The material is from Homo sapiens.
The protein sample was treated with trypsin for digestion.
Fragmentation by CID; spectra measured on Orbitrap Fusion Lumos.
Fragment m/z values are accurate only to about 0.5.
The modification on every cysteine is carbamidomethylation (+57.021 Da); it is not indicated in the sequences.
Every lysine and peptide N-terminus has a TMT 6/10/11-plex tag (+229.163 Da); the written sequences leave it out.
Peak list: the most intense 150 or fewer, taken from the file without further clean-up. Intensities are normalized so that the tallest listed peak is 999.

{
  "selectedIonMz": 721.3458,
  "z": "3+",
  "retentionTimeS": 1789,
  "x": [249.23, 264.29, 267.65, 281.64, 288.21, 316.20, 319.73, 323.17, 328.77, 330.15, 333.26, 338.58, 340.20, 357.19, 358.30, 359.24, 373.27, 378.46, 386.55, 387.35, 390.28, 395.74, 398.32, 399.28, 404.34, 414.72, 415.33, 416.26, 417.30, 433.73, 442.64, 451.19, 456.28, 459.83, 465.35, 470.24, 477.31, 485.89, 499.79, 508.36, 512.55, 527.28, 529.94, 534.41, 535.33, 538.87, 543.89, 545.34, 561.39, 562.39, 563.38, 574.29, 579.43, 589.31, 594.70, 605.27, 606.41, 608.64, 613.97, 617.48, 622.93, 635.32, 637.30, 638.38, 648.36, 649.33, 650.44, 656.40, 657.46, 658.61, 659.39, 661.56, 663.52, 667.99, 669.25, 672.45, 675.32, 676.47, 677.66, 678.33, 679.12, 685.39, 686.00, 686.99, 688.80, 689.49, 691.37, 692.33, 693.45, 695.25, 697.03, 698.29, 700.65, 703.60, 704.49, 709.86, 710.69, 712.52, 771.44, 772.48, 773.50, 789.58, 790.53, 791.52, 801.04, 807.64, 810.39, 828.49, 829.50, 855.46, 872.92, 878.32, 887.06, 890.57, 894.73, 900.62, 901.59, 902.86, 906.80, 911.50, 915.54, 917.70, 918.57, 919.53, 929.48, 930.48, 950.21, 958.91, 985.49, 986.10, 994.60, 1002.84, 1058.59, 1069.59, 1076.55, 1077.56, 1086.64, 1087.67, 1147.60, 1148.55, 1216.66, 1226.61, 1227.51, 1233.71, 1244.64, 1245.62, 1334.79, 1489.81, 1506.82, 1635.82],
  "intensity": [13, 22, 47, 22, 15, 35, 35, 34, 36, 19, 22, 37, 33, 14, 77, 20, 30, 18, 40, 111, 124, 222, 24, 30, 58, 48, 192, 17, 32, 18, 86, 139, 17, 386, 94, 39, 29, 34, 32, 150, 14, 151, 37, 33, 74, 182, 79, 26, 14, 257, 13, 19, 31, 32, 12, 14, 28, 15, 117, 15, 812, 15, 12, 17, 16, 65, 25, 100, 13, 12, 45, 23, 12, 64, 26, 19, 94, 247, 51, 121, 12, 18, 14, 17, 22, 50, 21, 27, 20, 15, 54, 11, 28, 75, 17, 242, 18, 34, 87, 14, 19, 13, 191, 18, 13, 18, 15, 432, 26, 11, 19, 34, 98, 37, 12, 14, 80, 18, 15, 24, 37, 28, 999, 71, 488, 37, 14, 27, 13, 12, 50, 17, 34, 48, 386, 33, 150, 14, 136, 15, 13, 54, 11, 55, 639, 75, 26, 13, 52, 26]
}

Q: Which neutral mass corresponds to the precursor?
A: 2161.016 Da, calculated as (m/z − 1.00728) × 3.

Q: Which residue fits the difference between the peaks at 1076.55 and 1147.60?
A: Spacing 71.05 -> alanine (A), residue mass 71.04.

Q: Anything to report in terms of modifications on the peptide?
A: Nope.

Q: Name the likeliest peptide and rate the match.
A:
- QGFNNQPAFTGDEHGSAR (99%)

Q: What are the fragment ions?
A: y3 = 333.26; y4 = 390.28; y5 = 527.28; y5^2 = 264.29; y6 = 656.40; y6^2 = 328.77; y7 = 771.44; y8 = 828.49; y8^2 = 414.72; y9 = 929.48; y9^2 = 465.35; y10 = 1076.55; y10^2 = 538.87; y11 = 1147.60; y12 = 1244.64; y12^2 = 622.93; b1 = 358.30; b2 = 415.33; b3 = 562.39; b4 = 676.47; b5 = 790.53; b5^2 = 395.74; b6 = 918.57; b6^2 = 459.83; b7^2 = 508.36; b8 = 1086.64; b9 = 1233.71; b10 = 1334.79; b10^2 = 667.99; b12 = 1506.82; b13 = 1635.82; b14^2 = 887.06; b15^2 = 915.54; b17^2 = 994.60; y3-NH3 = 316.20; y4-NH3 = 373.27; y9-H2O = 911.50; y12-H2O = 1226.61; y12-H2O^2 = 613.97; b2-NH3 = 398.32; b3-NH3 = 545.34; b6-NH3 = 901.59; b8-NH3 = 1069.59; a2 = 387.35; a6 = 890.57; b1 isotope = 359.24; b2 isotope = 416.26; b3 isotope = 563.38; y6 isotope = 657.46; b4 isotope = 677.66; b5 isotope = 791.52; y8 isotope = 829.50; b6 isotope = 919.53; y9 isotope = 930.48; y10 isotope = 1077.56; b8 isotope = 1087.67; y11 isotope = 1148.55; y12-H2O isotope = 1227.51; y12 isotope = 1245.62

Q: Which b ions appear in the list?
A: b1, b2, b3, b4, b5, b6, b7, b8, b9, b10, b12, b13, b14, b15 and b17.

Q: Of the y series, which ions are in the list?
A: y3, y4, y5, y6, y7, y8, y9, y10, y11 and y12.